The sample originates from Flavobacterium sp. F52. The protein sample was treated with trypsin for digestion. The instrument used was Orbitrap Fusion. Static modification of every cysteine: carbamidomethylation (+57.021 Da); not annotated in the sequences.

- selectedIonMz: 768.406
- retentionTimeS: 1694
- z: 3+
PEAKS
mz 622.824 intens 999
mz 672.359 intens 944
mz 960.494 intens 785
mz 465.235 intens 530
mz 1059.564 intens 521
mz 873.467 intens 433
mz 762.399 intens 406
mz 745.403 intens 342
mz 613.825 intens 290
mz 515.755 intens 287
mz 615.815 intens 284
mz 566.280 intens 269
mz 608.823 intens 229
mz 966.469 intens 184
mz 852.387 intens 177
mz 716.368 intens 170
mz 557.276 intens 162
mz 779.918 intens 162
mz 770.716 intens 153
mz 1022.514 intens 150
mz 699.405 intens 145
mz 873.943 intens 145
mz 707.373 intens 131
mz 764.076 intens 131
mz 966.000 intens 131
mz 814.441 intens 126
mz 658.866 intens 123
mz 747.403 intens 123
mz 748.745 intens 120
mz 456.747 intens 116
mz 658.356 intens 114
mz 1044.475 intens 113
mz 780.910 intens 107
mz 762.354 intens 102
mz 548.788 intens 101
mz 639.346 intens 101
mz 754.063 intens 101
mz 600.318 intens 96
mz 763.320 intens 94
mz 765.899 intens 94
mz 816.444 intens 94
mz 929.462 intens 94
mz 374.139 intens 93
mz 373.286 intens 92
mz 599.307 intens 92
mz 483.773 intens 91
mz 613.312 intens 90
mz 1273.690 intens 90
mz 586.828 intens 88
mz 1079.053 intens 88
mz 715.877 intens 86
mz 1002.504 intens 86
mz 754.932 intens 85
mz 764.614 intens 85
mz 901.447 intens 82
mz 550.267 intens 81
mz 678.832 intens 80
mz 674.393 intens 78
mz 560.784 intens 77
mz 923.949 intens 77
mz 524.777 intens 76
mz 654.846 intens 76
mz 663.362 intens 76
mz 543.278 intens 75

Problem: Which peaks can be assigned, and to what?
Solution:
y3 +IIK 373.286
y7 745.403
y8 +A 816.444
y9 +G 873.467
y10 +S 960.494
y11 +V 1059.564
y12(2+) +I 586.828
y13 +T 1273.690
y21(3+) 716.368
b6 699.405
b7 +D 814.441
b8 +N[Deamidated] 929.462
b8(2+) 465.235
b9(2+) +T 515.755
b10(2+) +T 566.280
b11(2+) +I 622.824
b12(2+) +V 672.359
b13(2+) +S 715.877
b15(2+) +GA 779.918
b20(2+) 1022.514
b21(2+) +I 1079.053
b10-H2O(2+) 557.276
b11-H2O(2+) 613.825
b12-H2O(2+) 663.362
b13-NH3(2+) 707.373
precursor-H2O(3+) 762.399

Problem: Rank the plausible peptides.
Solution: RVSIDKDN[Deamidated]TTIVSGAGEADIIK
P(correct): 98%